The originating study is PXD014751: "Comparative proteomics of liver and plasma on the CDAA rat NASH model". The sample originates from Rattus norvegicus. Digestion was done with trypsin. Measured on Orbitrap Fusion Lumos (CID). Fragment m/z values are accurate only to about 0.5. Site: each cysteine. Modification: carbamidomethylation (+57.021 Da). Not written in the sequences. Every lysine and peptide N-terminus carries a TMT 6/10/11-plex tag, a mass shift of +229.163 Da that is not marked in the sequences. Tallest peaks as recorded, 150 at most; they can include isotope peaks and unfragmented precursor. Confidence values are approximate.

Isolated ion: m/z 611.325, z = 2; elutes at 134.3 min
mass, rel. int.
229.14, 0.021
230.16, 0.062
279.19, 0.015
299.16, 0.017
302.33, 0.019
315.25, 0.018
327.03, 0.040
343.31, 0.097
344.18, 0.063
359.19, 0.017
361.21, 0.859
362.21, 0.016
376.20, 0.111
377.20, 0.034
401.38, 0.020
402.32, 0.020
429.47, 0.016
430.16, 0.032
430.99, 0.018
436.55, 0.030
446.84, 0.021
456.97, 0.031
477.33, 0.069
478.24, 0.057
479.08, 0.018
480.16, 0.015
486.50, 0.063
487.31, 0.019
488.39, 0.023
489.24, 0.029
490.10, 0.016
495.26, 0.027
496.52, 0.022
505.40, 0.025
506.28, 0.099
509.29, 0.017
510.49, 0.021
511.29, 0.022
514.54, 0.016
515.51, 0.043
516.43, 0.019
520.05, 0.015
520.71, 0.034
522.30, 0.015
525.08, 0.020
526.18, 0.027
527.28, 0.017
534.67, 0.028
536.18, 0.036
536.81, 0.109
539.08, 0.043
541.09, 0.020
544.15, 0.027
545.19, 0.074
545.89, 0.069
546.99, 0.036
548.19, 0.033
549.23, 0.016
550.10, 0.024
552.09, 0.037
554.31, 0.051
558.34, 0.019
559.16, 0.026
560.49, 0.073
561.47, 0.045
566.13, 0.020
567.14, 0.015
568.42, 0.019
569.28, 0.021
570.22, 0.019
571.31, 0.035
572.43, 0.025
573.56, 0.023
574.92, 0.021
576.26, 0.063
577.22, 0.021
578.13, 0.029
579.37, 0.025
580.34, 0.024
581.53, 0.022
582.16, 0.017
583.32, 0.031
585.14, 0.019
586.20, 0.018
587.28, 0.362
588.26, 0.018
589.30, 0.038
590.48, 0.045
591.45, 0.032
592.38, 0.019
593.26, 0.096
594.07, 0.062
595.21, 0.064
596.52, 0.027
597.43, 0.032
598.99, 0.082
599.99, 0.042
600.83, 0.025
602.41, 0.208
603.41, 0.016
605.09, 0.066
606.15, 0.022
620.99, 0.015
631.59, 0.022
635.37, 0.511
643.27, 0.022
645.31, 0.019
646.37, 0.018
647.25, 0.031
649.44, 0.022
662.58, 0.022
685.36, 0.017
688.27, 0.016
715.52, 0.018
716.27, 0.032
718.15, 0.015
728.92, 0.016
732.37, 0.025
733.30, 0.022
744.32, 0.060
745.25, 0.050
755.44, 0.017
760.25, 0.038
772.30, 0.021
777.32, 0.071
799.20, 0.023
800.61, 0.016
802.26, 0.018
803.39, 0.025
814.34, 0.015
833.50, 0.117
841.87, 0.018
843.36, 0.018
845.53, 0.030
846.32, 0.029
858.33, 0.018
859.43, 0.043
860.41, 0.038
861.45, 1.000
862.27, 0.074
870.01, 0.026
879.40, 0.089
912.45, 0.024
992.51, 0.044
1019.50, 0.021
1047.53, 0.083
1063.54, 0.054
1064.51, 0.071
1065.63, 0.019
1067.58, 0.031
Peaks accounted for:
361.21 → y(2) +WR
587.28 → y(4) +PE
879.40 → y(6) +YE
343.31 → b(1) +L
506.28 → b(2) +Y
635.37 → b(3) +E
732.37 → b(4) +P
861.45 → b(5) +E
1047.53 → b(6) +W
569.28 → y(4)-H2O
488.39 → b(2)-H2O
833.50 → a(5)
602.41 → precursor-H2O²⁺
362.21 → y(2) iso1
588.26 → y(4) iso1
Match: LYEPEWR [near certain]
PTMs: only the fixed ones; Elemental formula: C55[13C]4H85N12[15N]O15; Calculated monoisotopic mass: 1220.6393 Da; Bond coverage: 6 of 6; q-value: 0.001; Taxon: Rattus norvegicus; Order not shown by the fragments: none